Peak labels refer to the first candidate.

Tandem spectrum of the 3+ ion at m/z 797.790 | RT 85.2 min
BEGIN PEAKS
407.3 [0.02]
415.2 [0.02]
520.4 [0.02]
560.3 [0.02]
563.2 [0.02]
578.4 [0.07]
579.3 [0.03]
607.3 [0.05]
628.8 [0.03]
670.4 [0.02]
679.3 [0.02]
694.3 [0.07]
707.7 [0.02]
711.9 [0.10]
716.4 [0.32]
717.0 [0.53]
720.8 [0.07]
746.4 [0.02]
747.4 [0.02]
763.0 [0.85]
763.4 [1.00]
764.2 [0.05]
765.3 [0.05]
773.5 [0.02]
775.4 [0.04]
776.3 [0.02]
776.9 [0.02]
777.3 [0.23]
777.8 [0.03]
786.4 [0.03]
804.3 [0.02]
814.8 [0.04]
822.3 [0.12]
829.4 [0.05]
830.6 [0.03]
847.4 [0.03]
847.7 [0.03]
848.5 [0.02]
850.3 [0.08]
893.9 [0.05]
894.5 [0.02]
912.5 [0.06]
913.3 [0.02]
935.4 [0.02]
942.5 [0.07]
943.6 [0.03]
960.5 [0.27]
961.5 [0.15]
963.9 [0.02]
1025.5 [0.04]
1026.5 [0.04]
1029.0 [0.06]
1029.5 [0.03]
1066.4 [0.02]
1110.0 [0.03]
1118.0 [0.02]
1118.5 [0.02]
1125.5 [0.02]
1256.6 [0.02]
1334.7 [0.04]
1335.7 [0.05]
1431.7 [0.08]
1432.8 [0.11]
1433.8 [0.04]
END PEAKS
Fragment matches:
mz,ion
775.4,y7
912.5,y8
1025.5,y9
1334.7,y12
1431.7,y13
716.4,y13 2+
578.4,b3
847.7,b6
960.5,b7
829.4,b6-H2O
850.3,y16-H2O 2+ or y16-NH3 2+
579.3,b3 isotope
776.3,y7 isotope
830.6,b6-H2O isotope
848.5,b6 isotope
913.3,y8 isotope
961.5,b7 isotope
Peptide call: [+304.2071]-SVSPATLPPVLLHSEAELAR [90%]
Elemental formula: C101[13C]7H180N26[15N]2O32
Calculated monoisotopic mass: 2390.3494 Da
Bond coverage: 7 of 19
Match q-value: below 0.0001
Taxon: Streptomyces formicae
Precursor neutral mass: 2390.348 Da

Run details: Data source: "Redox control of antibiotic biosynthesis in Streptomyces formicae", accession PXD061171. The biological material was derived from Streptomyces formicae. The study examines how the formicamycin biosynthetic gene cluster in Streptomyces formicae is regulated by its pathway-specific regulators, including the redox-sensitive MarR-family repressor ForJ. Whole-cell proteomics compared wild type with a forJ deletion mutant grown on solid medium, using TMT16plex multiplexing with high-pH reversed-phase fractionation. Sample conditions: material: whole-cell biomass; medium: SFM agar; time: 5 days growth. Peptides were generated by digestion with trypsin. Fragmentation: CID; instrument: Orbitrap Eclipse. Fragment m/z values are accurate only to about 0.5.